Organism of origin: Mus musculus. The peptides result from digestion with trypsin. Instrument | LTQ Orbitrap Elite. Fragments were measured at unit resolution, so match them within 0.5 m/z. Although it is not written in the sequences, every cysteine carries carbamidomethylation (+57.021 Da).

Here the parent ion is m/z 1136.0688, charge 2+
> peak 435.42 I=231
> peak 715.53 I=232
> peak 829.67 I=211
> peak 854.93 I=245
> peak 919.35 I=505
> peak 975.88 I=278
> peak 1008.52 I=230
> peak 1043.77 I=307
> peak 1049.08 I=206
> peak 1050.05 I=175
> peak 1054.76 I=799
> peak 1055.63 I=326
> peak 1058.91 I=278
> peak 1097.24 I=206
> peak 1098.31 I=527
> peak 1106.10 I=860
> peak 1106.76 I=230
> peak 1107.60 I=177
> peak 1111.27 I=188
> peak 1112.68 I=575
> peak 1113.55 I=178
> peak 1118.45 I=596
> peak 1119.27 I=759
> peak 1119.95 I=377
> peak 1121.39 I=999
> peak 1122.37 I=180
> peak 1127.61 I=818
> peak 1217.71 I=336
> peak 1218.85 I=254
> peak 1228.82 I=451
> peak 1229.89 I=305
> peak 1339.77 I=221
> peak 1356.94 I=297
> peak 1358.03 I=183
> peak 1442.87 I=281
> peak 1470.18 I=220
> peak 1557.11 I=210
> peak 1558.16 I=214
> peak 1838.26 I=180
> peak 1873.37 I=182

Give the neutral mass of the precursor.
Take the m/z, subtract 1.00728, multiply what remains by 2, and you get 2270.123 Da.

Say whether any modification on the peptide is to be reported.
Negative.

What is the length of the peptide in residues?
Residues: 19.

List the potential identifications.
IRENMASLQSSPQHQELFR
How sure: 99%
Lower-ranked matches: none

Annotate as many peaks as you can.
435.42  y3
829.67  y6
1054.76  y8
1228.82  y10
1356.94  y11
1557.11  y13
715.53  b6
1043.77  b9
1217.71  b11
1442.87  b13
919.35  b16^2
975.88  b17^2
1339.77  y11-NH3
1112.68  b10-H2O
1055.63  y8 iso1
1113.55  b10-H2O iso1
1218.85  b11 iso1
1229.89  y10 iso1
1358.03  y11 iso1
1558.16  y13 iso1

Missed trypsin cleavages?
The chain stayed uncut after R2, which makes 1.

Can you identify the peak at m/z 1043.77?
The signal at m/z 1043.77 corresponds to b9, namely the first 9 residues (IRENMASLQ), charge 1+.